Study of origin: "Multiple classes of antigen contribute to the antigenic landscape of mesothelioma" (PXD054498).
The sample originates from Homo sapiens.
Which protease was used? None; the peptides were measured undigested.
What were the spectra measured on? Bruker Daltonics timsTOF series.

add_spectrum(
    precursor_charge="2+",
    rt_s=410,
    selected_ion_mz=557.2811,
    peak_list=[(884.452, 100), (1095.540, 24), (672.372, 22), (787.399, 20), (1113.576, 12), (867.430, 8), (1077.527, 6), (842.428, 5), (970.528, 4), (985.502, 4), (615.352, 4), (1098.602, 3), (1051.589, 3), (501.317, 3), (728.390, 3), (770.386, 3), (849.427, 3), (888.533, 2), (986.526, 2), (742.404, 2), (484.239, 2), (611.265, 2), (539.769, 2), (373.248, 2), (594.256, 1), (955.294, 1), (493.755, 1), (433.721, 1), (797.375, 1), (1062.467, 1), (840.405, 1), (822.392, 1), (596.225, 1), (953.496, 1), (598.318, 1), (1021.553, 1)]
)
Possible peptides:
  QTPDGNQVVR, very high
Formula: C45H76N16O17 | Monoisotopic mass: 1112.5574 Da | Mass error: -8.8 ppm | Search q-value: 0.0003 | Precursor neutral mass: 1112.548 Da | Order not fixed by the main ion series: V8-R10
What each peak is: 373.25: y_3 +VVR, 501.32: y_4 +Q, 615.35: y_5 +N, 672.37: y_6 +G, 787.40: y_7 +D, 884.45: y_8 +P, 985.50: y_9 +T, 598.32: y_5-NH3, 770.39: y_7-NH3, 867.43: y_8-NH3, 433.72: y_8-H2O++, 484.24: y_9-H2O++, 596.23: b_6-NH3, 611.27: int(PDGNQV)